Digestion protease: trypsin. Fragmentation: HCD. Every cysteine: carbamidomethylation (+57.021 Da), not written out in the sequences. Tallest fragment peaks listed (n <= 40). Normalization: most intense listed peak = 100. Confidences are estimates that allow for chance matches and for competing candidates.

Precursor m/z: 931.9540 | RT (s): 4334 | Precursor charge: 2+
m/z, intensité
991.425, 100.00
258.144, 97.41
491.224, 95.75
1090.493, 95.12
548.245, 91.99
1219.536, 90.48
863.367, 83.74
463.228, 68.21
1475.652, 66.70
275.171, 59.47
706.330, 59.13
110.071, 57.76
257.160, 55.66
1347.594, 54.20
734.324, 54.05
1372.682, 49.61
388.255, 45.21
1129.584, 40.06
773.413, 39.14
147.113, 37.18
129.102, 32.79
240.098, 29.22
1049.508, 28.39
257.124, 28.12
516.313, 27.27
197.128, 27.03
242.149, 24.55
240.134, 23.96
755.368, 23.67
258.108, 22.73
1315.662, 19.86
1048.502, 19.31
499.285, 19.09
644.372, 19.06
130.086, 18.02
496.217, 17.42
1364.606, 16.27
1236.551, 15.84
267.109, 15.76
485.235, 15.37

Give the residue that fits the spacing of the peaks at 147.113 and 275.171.
Measured gap 128.058 versus residue mass 128.059: a match to glutamine (Q).

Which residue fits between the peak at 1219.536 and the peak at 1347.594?
Subtraction gives 128.058, which matches the residue mass of glutamine (Q) (128.059).

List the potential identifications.
(pyro)-QLEHGWEQVEQQIQK (high, 99%)

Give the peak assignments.
m/z 991.425: b8
m/z 258.144: y2-NH3
m/z 491.224: b4
m/z 1090.493: b9
m/z 548.245: b5
m/z 1219.536: b10
m/z 863.367: b7
m/z 463.228: a4
m/z 1475.652: b12
m/z 275.171: y2
m/z 706.330: a6
m/z 110.071: imm(H)
m/z 257.160: y2-H2O
m/z 1347.594: b11
m/z 734.324: b6
m/z 1372.682: y11
m/z 388.255: y3
m/z 1129.584: y9
m/z 773.413: y6
m/z 147.113: y1
m/z 129.102: y1-H2O
m/z 240.098: int(EQ-H2O)
m/z 257.124: int(QQ)
m/z 516.313: y4
m/z 197.128: a2
m/z 242.149: int(QI)
m/z 755.368: y12^2
m/z 258.108: int(EQ)
m/z 1315.662: y10
m/z 499.285: y4-NH3
m/z 644.372: y5
m/z 130.086: y1-NH3
m/z 496.217: b8^2
m/z 267.109: int(EH)
m/z 485.235: int(QVEQ)

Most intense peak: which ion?
The identity of the m/z 991.425 peak is b8: the first 8 residues (QLEHGWEQ), charge 1+.

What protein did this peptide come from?
Nesprin-2 (SYNE2, Q8WXH0), residues 2602 to 2616.